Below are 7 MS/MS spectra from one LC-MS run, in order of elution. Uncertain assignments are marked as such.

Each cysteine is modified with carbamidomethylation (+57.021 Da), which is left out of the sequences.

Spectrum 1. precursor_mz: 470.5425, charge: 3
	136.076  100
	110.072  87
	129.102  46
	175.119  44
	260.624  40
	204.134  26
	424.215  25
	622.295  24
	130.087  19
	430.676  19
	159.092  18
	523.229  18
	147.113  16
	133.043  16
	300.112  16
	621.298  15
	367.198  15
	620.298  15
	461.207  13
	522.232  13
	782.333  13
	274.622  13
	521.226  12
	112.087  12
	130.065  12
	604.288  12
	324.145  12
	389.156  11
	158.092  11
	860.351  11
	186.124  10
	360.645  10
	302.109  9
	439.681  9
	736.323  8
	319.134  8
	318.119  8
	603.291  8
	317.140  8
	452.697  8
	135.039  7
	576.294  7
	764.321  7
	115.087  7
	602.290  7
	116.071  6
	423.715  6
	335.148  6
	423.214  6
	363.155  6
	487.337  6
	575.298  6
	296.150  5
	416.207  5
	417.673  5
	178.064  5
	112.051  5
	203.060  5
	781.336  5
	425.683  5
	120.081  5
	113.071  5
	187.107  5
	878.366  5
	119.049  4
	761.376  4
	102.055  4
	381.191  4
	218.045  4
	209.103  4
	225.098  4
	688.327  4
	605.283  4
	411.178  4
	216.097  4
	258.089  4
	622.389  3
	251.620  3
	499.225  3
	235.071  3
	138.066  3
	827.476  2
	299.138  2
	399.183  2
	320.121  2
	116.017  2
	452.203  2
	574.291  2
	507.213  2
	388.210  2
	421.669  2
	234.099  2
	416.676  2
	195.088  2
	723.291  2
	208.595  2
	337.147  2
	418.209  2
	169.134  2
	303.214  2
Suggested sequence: HWSHGDGTYYGK via the M+2 peak, 0.99
Modifications: none
Calculated mass: 1406.6004 Da
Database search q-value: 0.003
Organism: Dreissena polymorpha
Neutral mass: 1408.606 Da (M+2 peak)
Annotated peaks: 147.113 [y1] | 204.134 [y2] | 367.198 [y3] | 688.327 [y6] | 499.225 [y9(2+)] | 324.145 [b2] | 411.178 [b3] | 274.622 [b4(2+)] | 360.645 [b6(2+)] | 389.156 [b7(2+)] | 439.681 [b8(2+)] | 129.102 [y1-18] | 130.087 [y1-17] | 186.124 [y2-18] | 187.107 [y2-17] | 860.351 [b8-18] | 430.676 [b8-18(2+)] | 296.150 [a2] | 110.072 [imm H] | 136.076 [imm Y] | 159.092 [imm W]

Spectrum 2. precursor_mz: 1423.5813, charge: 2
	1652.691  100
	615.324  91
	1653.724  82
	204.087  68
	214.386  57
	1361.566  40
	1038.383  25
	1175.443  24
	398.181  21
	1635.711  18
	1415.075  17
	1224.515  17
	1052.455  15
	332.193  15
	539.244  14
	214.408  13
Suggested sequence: QEGQLTCTCDPGHHGDNCYPWNAK via the M+1 peak, 0.90
Modifications: only the fixed ones
Calculated mass: 2844.1439 Da
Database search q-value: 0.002
Organism: Dreissena polymorpha
Neutral mass: 2845.148 Da (M+1 peak)
Annotated peaks: 332.193 [y3] | 615.324 [y5] | 1052.455 [y8] | 1224.515 [y10] | 1361.566 [y11] | 1652.691 [y14] | 539.244 [b5-17] | 1175.443 [b10-18] | 398.181 [PWN internal]

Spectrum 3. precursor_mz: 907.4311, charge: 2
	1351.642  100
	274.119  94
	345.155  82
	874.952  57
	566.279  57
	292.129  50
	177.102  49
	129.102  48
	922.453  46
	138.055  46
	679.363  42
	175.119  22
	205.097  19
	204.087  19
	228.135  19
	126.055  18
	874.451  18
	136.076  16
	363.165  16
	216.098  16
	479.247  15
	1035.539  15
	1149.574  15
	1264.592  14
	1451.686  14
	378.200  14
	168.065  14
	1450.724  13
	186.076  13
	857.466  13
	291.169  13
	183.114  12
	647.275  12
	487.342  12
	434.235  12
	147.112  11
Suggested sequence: GFSAVSDNLNELSTSGSK via the M+1 peak, 0.99
Modifications: none
Calculated mass: 1811.8537 Da
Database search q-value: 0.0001
Organism: Dreissena polymorpha
Neutral mass: 1812.848 Da (M+1 peak)
Annotated peaks: 147.112 [y1] | 291.169 [y3] | 378.200 [y4] | 479.247 [y5] | 566.279 [y6] | 679.363 [y7] | 922.453 [y9] | 1035.539 [y10] | 1149.574 [y11] | 1264.592 [y12] | 1351.642 [y13] | 1450.724 [y14] | 205.097 [b2] | 292.129 [b3] | 363.165 [b4] | 129.102 [y1-18] | 274.119 [b3-18] | 345.155 [b4-18] | 177.102 [a2] | 228.135 [NL internal]

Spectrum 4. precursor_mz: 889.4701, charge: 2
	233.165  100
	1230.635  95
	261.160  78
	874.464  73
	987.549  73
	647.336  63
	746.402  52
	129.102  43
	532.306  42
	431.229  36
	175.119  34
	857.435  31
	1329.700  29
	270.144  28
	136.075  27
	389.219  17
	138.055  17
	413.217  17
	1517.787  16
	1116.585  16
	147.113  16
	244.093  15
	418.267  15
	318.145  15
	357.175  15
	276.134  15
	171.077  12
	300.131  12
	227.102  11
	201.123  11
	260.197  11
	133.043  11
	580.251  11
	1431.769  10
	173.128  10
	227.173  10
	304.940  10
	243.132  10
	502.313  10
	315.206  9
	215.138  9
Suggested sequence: LFSTVNEIQVDNSALK, 0.75
Neutral mass: 1776.926 Da
Annotated peaks: 147.113 [y1] | 260.197 [y2] | 418.267 [y4] | 532.306 [y5] | 647.336 [y6] | 746.402 [y7] | 874.464 [y8] | 987.549 [y9] | 1116.585 [y10] | 1230.635 [y11] | 1329.700 [y12] | 1517.787 [y14] | 261.160 [b2] | 129.102 [y1-18] | 857.435 [y8-17] | 431.229 [b4-18] | 233.165 [a2] | 173.128 [TV-28 internal] | 201.123 [TV internal] | 244.093 [NE internal] | 357.175 [NEI internal]

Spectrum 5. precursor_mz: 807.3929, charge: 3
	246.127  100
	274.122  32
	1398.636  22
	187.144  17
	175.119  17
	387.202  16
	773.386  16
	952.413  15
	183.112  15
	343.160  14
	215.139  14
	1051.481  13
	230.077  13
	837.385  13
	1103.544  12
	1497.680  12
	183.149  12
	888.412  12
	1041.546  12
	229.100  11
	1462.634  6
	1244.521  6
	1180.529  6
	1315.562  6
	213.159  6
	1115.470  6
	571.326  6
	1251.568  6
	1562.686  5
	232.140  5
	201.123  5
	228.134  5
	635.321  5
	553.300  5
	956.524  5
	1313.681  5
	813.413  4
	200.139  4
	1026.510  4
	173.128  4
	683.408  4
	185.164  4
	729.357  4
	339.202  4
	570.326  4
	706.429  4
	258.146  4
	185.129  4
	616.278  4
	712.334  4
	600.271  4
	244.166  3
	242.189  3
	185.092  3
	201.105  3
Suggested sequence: CLLDNIKVFAEYDSDQM[Oxidation]KGR via the M+2 peak, 0.99
Modifications: oxidation on M17
Calculated mass: 2417.1355 Da
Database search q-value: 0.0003
Organism: Dreissena polymorpha
Neutral mass: 2419.157 Da (M+2 peak)
Annotated peaks: 175.119 [y1] | 232.140 [y2] | 635.321 [y5] | 837.385 [y7] | 952.413 [y8] | 1115.470 [y9] | 1244.521 [y10] | 1315.562 [y11] | 1462.634 [y12] | 274.122 [b2] | 387.202 [b3] | 616.278 [b5] | 729.357 [b6] | 956.524 [b8] | 571.326 [y5-64] | 773.386 [y7-64] | 888.412 [y8-64] | 1051.481 [y9-64] | 712.334 [b6-17] | 246.127 [a2] | 200.139 [NI-28 internal] | 228.134 [NI internal] | 230.077 [DN internal] | 343.160 [LDN internal]

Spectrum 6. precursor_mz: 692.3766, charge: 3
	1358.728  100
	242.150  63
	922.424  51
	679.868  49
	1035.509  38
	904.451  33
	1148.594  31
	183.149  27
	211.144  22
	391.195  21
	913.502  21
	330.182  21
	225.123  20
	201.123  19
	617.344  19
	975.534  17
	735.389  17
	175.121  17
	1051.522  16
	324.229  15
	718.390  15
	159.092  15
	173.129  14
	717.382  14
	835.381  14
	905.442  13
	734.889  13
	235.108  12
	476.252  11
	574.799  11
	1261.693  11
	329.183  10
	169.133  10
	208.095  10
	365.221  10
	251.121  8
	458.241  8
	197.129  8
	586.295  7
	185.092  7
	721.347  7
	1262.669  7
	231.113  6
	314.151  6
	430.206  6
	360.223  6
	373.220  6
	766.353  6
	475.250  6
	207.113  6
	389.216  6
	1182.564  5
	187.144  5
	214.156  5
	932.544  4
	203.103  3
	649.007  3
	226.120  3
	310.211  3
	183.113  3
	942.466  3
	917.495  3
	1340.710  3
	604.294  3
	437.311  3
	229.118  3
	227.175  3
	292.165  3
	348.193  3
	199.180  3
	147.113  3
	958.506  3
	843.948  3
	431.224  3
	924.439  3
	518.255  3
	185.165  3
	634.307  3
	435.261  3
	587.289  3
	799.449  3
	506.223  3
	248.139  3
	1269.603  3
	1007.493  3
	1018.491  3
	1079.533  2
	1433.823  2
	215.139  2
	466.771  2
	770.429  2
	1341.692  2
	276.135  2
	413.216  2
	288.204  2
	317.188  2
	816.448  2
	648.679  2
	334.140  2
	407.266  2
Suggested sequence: no peptide assigned
Neutral mass: 2074.108 Da

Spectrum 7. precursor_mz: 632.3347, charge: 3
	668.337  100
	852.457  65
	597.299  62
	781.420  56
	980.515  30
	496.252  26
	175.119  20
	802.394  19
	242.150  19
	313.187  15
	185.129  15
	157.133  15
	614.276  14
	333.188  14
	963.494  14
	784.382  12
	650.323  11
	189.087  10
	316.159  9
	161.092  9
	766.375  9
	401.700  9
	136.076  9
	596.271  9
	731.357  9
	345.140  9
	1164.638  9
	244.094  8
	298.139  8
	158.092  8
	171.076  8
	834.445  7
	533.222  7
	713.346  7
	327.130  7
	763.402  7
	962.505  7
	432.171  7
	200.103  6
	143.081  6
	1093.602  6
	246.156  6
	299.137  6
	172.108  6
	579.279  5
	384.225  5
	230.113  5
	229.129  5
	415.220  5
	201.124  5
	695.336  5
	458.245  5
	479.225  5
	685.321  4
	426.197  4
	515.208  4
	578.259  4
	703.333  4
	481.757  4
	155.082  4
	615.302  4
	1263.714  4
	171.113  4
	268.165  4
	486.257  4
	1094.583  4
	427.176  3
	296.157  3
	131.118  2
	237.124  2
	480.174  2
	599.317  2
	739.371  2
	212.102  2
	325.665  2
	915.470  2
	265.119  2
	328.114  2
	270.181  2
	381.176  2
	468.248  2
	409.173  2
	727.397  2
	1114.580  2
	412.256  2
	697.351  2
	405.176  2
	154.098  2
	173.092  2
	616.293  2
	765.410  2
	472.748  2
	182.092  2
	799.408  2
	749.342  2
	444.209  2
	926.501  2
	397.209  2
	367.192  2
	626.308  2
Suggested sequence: STQDTVVALQALSMFGAR, 0.90
Modifications: none
Calculated mass: 1893.9618 Da
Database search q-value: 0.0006
Neutral mass: 1893.982 Da
Peptide ends: one end was not made by the enzyme
Annotated peaks: 175.119 [y1] | 246.156 [y2] | 980.515 [y9] | 1093.602 [y10] | 1164.638 [y11] | 189.087 [b2] | 432.171 [b4] | 533.222 [b5] | 731.357 [b7] | 802.394 [b8] | 915.470 [b9] | 1114.580 [b11] | 158.092 [y1-17] | 229.129 [y2-17] | 763.402 [y7-18] | 834.445 [y8-18] | 962.505 [y9-18] | 481.757 [y9-18(2+)] | 781.420 [y15-17(2+)] | 171.076 [b2-18] | 299.137 [b3-18] | 515.208 [b5-18] | 614.276 [b6-18] | 713.346 [b7-18] | 784.382 [b8-18] | 161.092 [a2] | 270.181 [VVA internal] | 313.187 [ALQ internal] | 327.130 [TQD-18 internal] | 345.140 [TQD internal] | 384.225 [ALQA internal] | 412.256 [VALQ internal] | 415.220 [DTVV internal] | 444.209 [QDTV internal]

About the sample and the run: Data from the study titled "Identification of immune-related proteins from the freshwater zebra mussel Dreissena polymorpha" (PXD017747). Species of origin: Dreissena polymorpha. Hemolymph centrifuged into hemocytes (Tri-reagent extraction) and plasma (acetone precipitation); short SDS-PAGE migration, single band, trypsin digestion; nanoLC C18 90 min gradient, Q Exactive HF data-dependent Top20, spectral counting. Digestion enzyme: trypsin. The mass spectrometer was Q Exactive HF.